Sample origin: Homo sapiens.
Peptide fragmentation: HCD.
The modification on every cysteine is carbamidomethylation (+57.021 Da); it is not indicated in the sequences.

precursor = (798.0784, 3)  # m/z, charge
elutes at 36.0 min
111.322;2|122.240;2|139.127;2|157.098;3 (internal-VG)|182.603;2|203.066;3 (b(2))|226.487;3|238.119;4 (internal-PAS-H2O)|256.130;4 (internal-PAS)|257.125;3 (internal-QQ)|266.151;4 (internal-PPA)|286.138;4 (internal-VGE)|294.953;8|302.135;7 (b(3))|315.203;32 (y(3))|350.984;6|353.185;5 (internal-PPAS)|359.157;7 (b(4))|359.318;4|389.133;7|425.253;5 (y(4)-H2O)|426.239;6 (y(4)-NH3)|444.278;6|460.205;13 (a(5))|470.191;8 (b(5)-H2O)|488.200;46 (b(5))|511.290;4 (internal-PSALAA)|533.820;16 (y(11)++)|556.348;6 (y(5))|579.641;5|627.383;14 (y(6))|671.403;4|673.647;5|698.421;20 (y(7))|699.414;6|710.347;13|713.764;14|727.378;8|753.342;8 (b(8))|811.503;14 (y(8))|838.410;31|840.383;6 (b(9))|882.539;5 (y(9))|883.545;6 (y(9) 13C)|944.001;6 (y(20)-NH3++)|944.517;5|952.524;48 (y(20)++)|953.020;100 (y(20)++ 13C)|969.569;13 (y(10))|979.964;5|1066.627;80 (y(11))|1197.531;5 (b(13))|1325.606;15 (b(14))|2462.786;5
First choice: SDVGEPPASTGAQQPSALAALQPAK at M+1
Estimated probability: 90%
Elemental formula: C102H167N29O37; Monoisotopic mass: 2390.2078 Da; Cleavages seen: 15 of 24; Protein match: Serine/arginine repetitive matrix protein 2 (SRRM2, Q9UQ35); Residues: 2504-2528; Species: Homo sapiens; Precursor neutral mass: 2391.213 Da (M+1 peak); Residues whose order the peaks leave open: S1-D2, P6-A8, T10-Q13, L21-Q22, P23-K25